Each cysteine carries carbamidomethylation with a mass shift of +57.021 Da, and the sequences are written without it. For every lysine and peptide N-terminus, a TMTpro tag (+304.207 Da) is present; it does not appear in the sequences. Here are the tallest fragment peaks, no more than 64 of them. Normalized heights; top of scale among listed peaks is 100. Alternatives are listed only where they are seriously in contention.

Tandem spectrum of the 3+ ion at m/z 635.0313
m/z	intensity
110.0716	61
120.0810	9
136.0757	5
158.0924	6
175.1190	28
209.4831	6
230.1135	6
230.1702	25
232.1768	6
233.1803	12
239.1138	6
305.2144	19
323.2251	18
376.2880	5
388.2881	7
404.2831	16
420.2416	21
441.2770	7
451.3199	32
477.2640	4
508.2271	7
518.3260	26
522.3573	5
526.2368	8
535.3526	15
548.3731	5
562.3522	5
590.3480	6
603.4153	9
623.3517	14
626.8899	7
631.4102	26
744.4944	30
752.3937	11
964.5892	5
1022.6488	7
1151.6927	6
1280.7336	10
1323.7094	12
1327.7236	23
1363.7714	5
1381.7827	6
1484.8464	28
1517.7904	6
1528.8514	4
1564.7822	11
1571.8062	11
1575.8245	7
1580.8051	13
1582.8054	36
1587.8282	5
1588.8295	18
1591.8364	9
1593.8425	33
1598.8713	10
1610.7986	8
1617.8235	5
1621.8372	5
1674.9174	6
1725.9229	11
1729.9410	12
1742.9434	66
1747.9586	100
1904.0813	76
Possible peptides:
1. DGIKEETFSLR [90%]
Mods: only the fixed ones
Mass error: +0.7 ppm
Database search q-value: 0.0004
Protein match: Proteasome subunit beta (PSMB1, A0A9F2R961)
Residues: 227-237
Protein's organism: Python bivittatus
Neutral mass: 1902.072 Da
Stretches of unproven order: S9-L10
Matched peaks:
* 175.1190 = y1
* 623.3517 = y5
* 752.3937 = y6
* 420.2416 = b1
* 477.2640 = b2
* 590.3480 = b3
* 1022.6488 = b4
* 1151.6927 = b5
* 1280.7336 = b6
* 1381.7827 = b7
* 1528.8514 = b8
* 158.0924 = y1-NH3
* 1363.7714 = b7-H2O
* 562.3522 = a3
* 120.0810 = Imm-F
* 305.2144 = tag ion

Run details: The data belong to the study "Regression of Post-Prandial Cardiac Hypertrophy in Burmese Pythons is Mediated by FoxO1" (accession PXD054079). The biological material was derived from Python bivittatus. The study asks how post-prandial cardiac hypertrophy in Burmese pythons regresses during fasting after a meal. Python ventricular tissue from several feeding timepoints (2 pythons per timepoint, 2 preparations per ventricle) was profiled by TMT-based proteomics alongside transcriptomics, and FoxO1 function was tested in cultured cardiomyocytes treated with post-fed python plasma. Conditions of this sample: material: heart ventricle tissue; mixed: pooled feeding timepoints (TMT multiplex). Protease: trypsin. Acquisition was done on Q Exactive HF-X. These are deconvoluted peaks, so an ion of higher charge, the precursor included, can appear at its 1+ m/z.